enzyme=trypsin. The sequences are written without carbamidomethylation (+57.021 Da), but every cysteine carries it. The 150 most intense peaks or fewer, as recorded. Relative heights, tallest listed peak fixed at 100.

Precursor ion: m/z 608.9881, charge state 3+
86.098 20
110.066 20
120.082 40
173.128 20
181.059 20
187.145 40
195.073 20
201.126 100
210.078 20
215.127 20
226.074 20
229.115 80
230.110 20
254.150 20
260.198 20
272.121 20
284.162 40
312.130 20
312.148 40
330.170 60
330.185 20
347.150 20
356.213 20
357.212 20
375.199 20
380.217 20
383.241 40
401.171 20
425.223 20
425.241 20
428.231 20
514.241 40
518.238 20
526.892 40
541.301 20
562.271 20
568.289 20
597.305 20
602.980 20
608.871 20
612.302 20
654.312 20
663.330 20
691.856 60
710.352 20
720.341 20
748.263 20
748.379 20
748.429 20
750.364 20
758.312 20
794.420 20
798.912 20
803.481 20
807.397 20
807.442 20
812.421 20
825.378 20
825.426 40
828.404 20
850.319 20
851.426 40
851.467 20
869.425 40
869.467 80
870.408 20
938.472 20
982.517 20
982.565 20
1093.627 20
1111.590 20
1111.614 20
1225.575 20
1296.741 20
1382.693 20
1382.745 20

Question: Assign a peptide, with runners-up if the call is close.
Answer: DLTIN[Deamidated]GVEIGTVNDVHK - 0.90

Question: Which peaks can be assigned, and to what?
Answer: 86.098: L/I immonium; 201.126: a2; 229.115: b2; 272.121: internal N[Deamidated]GV; 330.170: b3; 383.241: y3; 425.241: b4-H2O; 597.305: y11-NH3++; 602.980: precursor-H2O+++; 612.302: y5; 691.856: y13++; 748.379: y14++; 794.420: y7-H2O; 798.912: y15++; 812.421: y7; 851.426: y8-H2O; 938.472: b9-H2O; 982.517: y9; 1111.590: y10; 1382.693: y13

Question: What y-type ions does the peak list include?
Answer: y3, y5, y7, y9, y10, y13, y14 and y15.

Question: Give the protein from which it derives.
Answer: Flagellin (RGC53_02155, A0A293SZ27, Helicobacter pylori), residues 261 to 277; it is shared, with other genes numbering 4.

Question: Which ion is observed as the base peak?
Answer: m/z 201.126 is assigned as a2, that is, the first 2 residues (DL), charge 1+, minus CO.

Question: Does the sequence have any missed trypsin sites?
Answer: No.